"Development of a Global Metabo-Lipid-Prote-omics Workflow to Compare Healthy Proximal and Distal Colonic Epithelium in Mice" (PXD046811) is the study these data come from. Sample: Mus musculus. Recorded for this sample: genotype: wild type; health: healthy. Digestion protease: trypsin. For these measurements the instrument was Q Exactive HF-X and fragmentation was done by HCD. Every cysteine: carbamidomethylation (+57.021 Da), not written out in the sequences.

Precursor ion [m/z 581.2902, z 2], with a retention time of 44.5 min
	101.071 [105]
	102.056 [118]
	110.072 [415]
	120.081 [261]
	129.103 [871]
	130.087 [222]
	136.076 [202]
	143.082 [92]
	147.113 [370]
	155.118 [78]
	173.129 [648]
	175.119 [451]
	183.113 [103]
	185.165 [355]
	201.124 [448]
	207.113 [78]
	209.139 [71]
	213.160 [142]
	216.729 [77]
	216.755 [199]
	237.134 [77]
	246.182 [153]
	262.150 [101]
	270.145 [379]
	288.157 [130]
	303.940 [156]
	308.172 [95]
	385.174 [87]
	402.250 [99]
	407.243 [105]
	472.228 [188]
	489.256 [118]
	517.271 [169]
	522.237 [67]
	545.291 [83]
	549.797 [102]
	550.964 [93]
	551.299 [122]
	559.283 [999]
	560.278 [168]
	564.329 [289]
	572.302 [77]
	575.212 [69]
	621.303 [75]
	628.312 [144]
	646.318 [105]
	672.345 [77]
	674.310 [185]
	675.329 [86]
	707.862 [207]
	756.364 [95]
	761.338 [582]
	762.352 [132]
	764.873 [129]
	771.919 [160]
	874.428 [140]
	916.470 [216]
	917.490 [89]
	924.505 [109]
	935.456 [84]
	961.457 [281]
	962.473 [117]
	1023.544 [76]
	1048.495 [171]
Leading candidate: LSSLSDPASER (99%)
Chemical formula: C47H80N14O20; Bond coverage: 7 of 10; Observed mass: 1160.566 Da
Fragment matches:
559.28 → y(5)
173.13 → a(2)
761.34 → y(7)
175.12 → y(1)
201.12 → b(2)
270.15 → b(3)-H2O
961.46 → y(9)
472.23 → y(9)-H2O 2+
674.31 → y(6)
1048.50 → y(10)
874.43 → y(8)
288.16 → b(3)
102.06 → immonium E
183.11 → b(2)-H2O
385.17 → internal-PASE